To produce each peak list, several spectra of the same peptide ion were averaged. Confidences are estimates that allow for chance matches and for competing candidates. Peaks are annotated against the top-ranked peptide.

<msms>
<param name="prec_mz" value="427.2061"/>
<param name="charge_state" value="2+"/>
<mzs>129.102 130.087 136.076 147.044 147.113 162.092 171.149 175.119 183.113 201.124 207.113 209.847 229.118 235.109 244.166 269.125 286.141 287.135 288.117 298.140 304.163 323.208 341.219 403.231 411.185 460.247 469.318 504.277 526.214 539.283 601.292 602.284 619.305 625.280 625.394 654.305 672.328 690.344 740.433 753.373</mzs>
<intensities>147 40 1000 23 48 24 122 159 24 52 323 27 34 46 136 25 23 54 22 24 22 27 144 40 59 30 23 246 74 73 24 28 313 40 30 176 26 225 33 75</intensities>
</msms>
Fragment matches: 175.119 -> y1 +R, 304.163 -> y2 +E, 403.231 -> y3 +V, 504.277 -> y4 +T, 619.305 -> y5 +D, 690.344 -> y6 +A, 235.109 -> b2 +YA, 287.135 -> y2-NH3, 601.292 -> y5-H2O, 602.284 -> y5-NH3, 672.328 -> y6-H2O, 207.113 -> a2, 183.113 -> internal TV-H2O, 201.124 -> internal TV, 229.118 -> internal VE, 288.117 -> internal ADT, 136.076 -> Imm-Y
Suggested sequence: YADTVER
Conf.: 99%
Modified residues: none
Intensity explained: 65%
Backbone bonds with an ion: 6 of 6
Taxon: Escherichia coli
Order not shown by the fragments: none

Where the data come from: The sample was taken from Escherichia coli. The fragments were produced by HCD.